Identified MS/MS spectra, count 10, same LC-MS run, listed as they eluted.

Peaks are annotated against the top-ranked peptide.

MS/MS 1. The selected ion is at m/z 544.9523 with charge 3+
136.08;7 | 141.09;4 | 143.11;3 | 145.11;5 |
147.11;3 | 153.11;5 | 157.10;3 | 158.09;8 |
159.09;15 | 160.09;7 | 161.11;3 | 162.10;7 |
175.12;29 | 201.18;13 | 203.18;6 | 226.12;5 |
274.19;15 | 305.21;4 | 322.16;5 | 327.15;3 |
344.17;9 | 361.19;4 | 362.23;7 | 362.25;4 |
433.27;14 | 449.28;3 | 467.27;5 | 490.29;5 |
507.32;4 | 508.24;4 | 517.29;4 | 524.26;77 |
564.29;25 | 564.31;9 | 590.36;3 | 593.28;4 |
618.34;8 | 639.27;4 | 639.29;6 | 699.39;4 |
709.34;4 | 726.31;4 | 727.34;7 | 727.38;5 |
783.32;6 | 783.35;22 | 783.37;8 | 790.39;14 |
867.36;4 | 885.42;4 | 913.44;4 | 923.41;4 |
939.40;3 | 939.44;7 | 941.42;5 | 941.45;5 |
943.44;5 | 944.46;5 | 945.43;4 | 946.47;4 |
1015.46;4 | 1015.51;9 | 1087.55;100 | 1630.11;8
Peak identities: 175.12: y1; 274.19: y2; 790.39: y6; 1015.51: y8; 508.24: y8^2; 433.27: b1; 490.29: b2; 618.34: b3; 158.09: y1-NH3; 590.36: a3; 159.09: immonium W
Plausible peptides:
1) (itraq8)-QGQPQSWQDVR	98%

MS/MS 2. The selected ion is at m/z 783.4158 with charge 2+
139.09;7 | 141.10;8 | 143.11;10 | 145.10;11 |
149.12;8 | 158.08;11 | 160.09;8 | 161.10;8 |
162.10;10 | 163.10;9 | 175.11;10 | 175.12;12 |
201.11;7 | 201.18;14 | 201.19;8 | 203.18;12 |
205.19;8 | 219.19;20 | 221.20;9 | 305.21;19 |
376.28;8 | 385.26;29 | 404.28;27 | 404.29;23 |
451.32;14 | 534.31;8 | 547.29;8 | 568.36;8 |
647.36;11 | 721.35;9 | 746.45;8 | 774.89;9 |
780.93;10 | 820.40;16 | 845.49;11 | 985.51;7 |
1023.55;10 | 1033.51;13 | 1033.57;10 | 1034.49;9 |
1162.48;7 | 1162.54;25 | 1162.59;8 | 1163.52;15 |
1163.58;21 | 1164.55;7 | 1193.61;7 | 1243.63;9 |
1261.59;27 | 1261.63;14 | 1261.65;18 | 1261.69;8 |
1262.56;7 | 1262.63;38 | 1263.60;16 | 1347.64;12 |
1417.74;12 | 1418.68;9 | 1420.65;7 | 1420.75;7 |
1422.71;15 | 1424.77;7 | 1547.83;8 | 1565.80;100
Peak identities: 820.40: y8; 1033.51: y10; 1162.54: y11; 404.28: b1; 647.36: b3; 845.49: b5; 1243.63: b10-NH3; 376.28: a1; 774.89: precursor-NH3^2; 1565.80: precursor
Plausible peptides:
1) (itraq8)-VENVVSSSGPMR	90%

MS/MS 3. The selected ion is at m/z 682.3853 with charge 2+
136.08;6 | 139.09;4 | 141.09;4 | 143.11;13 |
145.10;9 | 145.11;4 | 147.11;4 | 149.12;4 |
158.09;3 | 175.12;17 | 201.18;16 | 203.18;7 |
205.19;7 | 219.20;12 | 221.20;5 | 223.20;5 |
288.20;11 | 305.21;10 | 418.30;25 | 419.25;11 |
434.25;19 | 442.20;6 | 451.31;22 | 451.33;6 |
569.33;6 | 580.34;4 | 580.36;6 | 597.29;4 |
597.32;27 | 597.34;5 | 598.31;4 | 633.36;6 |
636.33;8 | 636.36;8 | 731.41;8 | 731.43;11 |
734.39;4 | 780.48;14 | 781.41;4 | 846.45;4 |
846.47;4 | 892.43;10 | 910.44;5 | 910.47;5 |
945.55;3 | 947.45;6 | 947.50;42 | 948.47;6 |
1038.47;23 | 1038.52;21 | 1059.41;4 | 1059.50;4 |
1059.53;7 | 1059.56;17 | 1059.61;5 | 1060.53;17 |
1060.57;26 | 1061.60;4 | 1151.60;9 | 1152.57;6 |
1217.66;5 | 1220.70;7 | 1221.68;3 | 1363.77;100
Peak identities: 175.12: y1; 731.43: y6; 846.45: y7; 419.25: b1; 633.36: b3; 892.43: b5; 158.09: y1-NH3; 1363.77: precursor; 305.21: cleaved tag
Plausible peptides:
1) (itraq8)-NVDC(cam)VLLAR	90%

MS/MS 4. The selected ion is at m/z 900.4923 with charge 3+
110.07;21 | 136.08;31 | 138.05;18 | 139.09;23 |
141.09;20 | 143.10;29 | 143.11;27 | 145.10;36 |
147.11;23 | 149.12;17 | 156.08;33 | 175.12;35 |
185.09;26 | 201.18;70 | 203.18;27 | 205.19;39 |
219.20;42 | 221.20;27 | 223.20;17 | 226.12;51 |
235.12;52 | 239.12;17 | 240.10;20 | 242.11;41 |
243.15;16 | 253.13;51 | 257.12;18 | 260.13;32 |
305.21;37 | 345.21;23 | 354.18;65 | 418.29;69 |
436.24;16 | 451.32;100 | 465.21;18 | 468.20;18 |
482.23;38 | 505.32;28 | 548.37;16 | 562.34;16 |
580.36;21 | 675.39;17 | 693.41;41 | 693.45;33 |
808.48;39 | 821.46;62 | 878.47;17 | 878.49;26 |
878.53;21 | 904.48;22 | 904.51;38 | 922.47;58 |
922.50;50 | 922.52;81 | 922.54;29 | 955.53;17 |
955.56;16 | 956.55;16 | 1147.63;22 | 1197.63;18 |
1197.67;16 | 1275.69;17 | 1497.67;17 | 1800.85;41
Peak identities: 451.32: y1; 580.36: y2; 693.45: y3; 808.48: y4; 955.53: y5; 1197.67: y7; 418.29: b1; 505.32: b2; 693.41: b4; 821.46: b5; 922.52: b6; 1147.63: b8; 1275.69: b9; 675.39: b4-H2O; 904.51: b6-H2O; 354.18: int(PQQ); 482.23: int(PQQQ); 305.21: cleaved tag
Plausible peptides:
1) (itraq8)-LSTSQTPQQQVELFDLEK(itraq8)	99%

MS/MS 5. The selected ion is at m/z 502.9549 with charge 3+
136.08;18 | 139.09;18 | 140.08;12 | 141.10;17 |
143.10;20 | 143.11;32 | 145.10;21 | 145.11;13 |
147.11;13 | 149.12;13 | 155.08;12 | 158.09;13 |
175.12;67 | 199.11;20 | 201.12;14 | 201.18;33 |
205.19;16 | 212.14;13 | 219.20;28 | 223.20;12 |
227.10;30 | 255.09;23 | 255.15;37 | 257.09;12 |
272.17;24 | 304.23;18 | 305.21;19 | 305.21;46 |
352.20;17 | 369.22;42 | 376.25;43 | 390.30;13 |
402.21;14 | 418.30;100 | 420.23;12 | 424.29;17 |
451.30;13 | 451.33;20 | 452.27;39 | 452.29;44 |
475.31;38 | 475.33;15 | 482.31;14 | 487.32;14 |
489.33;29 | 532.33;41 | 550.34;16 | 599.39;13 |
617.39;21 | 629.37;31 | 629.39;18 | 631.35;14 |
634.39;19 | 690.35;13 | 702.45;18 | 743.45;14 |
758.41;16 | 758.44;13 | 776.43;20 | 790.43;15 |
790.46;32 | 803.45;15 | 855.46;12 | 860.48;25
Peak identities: 175.12: y1; 272.17: y2; 369.22: y3; 482.31: y4; 629.37: y5; 758.41: y6; 855.46: y7; 452.29: b1; 158.09: y1-NH3; 255.15: y2-NH3; 352.20: y3-NH3; 634.39: b3-H2O; 860.48: b5-H2O; 424.29: a1; 305.21: cleaved tag
Plausible peptides:
1) (itraq8)-FLSPEFIPPR	99%

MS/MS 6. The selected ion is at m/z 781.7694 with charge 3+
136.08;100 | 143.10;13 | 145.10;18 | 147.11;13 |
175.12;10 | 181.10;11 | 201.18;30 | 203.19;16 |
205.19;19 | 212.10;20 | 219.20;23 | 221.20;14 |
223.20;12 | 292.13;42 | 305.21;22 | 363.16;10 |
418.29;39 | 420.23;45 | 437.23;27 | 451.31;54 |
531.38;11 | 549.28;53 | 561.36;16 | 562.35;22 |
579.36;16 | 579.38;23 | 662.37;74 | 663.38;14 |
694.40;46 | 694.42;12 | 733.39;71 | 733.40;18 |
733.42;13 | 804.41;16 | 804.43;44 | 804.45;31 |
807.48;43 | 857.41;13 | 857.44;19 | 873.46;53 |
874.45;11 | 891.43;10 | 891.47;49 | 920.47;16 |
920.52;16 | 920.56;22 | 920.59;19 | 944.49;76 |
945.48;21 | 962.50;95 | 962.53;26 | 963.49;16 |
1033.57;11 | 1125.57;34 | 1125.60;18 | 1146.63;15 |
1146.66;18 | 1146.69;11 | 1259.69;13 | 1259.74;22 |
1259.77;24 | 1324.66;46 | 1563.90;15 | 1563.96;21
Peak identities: 451.31: y1; 579.38: y2; 694.40: y3; 807.48: y4; 920.56: y5; 962.53: y15^2; 420.23: b1; 549.28: b2; 662.37: b3; 733.40: b4; 804.43: b5; 891.47: b6; 962.50: b7; 1125.57: b8; 1324.66: b10; 561.36: y2-H2O; 562.35: y2-NH3; 873.46: b6-H2O; 944.49: b7-H2O; 363.16: int(AYQ); 136.08: immonium Y; 305.21: cleaved tag
Plausible peptides:
1) (itraq8)-DEIAASAYQAVILDQK(itraq8)	99%

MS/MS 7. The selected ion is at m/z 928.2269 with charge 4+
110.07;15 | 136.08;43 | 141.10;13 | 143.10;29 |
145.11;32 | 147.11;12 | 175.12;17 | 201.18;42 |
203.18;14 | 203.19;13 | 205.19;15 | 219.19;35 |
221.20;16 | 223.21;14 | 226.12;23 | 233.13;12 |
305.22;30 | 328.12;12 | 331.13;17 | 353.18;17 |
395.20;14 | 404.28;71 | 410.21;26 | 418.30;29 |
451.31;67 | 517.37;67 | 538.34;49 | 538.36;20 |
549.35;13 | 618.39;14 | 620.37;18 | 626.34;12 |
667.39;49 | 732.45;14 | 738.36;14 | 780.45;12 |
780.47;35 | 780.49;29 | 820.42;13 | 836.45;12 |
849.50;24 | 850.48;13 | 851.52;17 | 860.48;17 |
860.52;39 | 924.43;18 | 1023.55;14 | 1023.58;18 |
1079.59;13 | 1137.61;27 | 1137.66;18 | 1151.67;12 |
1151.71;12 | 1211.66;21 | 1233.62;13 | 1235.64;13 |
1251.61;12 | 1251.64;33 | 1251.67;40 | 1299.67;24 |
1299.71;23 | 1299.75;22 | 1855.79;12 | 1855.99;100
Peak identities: 451.31: y1; 538.34: y2; 667.39: y3; 780.47: y4; 851.52: y5; 1079.59: y7; 404.28: b1; 517.37: b2; 732.45: b4; 860.52: b5; 1023.58: b6; 1137.61: b7; 1251.67: b8; 1233.62: b8-H2O; 136.08: immonium Y
Plausible peptides:
1) (itraq8)-VITNQYNNPAGLYSSENISNFNNALESK(itraq8)	90%

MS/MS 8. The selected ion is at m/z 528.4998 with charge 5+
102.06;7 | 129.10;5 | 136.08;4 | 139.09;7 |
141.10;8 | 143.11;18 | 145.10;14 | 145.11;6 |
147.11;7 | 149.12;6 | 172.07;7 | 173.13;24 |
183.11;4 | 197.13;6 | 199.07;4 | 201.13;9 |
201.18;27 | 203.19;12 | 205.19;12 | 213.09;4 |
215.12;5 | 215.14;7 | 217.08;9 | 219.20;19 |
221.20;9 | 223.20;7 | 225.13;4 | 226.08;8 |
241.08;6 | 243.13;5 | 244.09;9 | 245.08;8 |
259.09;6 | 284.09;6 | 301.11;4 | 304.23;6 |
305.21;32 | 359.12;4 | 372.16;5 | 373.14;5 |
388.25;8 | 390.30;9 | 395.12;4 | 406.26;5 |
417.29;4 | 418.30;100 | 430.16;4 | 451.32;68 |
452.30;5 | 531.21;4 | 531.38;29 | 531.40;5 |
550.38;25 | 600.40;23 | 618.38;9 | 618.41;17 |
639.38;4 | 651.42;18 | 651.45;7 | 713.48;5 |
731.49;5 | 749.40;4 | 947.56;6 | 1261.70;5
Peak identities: 451.32: y1; 550.38: y2; 651.42: y3; 418.30: b1; 531.38: b2; 618.41: b3; 731.49: b4; 947.56: b6; 1261.70: b9; 600.40: b3-H2O; 713.48: b4-H2O; 390.30: a1; 215.14: int(LT); 243.13: int(EL); 301.11: int(GNE); 359.12: int(DEN); 373.14: int(NEE); 430.16: int(DENA); 305.21: cleaved tag
Plausible peptides:
1) (itraq8)-LISLTDENALAGNEELTVK(itraq8)	90%

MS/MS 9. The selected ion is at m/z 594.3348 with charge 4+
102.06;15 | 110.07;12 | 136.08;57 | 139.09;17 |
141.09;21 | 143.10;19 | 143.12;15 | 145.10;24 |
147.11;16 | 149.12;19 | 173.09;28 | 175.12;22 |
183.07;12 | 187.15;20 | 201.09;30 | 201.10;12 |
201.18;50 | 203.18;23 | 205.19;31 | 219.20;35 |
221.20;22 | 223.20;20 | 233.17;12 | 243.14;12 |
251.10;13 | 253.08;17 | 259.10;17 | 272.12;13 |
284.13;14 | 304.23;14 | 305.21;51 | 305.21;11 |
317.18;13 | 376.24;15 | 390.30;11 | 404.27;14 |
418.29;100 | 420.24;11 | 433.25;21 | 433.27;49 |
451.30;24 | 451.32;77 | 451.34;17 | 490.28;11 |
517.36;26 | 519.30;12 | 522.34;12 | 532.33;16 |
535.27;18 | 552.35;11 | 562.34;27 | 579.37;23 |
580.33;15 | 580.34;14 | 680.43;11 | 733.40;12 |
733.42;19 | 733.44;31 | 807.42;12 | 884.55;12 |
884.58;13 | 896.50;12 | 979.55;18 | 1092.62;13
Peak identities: 451.32: y1; 579.37: y2; 418.29: b1; 517.36: b2; 733.44: b4; 896.50: b5; 562.34: y2-NH3; 979.55: b6-H2O; 1092.62: b7-H2O; 390.30: a1; 272.12: int(AEA); 102.06: immonium E; 136.08: immonium Y; 305.21: cleaved tag
Plausible peptides:
1) (itraq8)-IVTDYTLAEAEATLQK(itraq8)	90%

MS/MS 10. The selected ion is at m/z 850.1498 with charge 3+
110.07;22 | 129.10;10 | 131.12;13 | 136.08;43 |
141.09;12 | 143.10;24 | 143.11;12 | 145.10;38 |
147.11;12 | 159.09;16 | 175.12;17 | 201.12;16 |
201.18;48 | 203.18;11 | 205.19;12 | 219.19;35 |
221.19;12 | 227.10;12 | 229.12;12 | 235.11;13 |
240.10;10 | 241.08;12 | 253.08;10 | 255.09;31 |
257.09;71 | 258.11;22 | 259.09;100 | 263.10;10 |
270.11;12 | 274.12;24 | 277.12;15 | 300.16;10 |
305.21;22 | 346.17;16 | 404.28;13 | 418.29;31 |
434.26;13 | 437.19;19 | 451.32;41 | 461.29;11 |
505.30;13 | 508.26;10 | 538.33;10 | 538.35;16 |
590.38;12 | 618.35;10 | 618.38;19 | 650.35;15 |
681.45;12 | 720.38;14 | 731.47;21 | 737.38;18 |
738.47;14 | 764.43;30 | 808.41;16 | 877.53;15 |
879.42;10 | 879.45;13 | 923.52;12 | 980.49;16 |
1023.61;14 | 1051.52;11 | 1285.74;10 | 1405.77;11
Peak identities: 451.32: y1; 538.35: y2; 877.53: y5; 434.26: b1; 505.30: b2; 618.38: b3; 731.47: b4; 590.38: a3; 305.21: cleaved tag
Plausible peptides:
1) (itraq8)-EAIILDNLQEDLPEISK(itraq8)	90%

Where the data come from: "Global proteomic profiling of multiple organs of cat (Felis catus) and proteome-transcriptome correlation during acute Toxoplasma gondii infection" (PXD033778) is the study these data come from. The sample derives from Felis catus. The sample: time: 7 days post-infection. The proteins had been digested by trypsin. Tandem mass spectra were obtained on TripleTOF 5600.